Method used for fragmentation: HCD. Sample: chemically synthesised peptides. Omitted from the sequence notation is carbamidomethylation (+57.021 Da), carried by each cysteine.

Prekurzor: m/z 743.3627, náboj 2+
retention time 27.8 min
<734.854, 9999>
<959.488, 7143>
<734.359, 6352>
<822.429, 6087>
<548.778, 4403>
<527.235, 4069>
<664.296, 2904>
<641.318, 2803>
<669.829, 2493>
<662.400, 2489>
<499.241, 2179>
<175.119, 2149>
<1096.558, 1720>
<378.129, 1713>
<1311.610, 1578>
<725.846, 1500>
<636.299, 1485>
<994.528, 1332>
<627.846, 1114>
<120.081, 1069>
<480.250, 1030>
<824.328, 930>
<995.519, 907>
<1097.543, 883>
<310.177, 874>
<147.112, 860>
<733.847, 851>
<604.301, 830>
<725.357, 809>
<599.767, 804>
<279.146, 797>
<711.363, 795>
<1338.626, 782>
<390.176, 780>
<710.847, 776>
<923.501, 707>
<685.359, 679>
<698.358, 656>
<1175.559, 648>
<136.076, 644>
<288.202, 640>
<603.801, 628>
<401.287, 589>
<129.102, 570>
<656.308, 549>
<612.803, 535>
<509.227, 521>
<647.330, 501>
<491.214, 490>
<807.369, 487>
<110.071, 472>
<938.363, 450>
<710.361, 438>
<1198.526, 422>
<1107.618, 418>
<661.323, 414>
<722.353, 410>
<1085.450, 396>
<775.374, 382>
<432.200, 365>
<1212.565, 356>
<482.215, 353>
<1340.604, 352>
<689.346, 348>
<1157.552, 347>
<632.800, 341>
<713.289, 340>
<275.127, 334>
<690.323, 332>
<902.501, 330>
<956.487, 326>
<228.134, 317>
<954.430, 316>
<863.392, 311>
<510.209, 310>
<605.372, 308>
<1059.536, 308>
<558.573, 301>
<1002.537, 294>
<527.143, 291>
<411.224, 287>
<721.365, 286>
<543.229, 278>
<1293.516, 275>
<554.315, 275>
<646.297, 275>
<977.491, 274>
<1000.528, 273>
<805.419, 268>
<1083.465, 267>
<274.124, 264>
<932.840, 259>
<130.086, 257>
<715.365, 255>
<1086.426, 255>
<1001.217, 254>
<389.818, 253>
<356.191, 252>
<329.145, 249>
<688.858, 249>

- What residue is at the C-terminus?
  That is arginine (R).

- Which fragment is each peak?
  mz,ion
175.119,y1
288.202,y2
401.287,y3
605.372,y5
662.400,y6
822.429,y7
959.488,y8
480.250,y8^2+
1096.558,y9
548.778,y9^2+
612.803,y10^2+
641.318,y11^2+
1338.626,y12
669.829,y12^2+
390.176,b4
527.235,b5
664.296,b6
824.328,b7
938.363,b9
1085.450,b10
543.229,b10^2+
1198.526,b11
599.767,b11^2+
1311.610,b12
656.308,b12^2+
805.419,y7-NH3
604.301,y10-NH3^2+
632.800,y11-NH3^2+
661.323,y12-NH3^2+
509.227,b5-H2O
510.209,b5-NH3
646.297,b6-H2O
499.241,a5
636.299,a6
734.359,prec-H2O^2+
734.854,prec-NH3^2+
275.127,int. HH
110.071,imm(H)
120.081,imm(F)

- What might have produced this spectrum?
  FGGQHHCGGFLLR [secure, 99%]
Probably mixed in: DDFIAGRPTTTYK (2+), giving y1 147.112, y2 310.177, b3 378.129, y3 411.224, b4 491.214, b7 775.374, y8 923.501, y9 994.528, y10 1107.618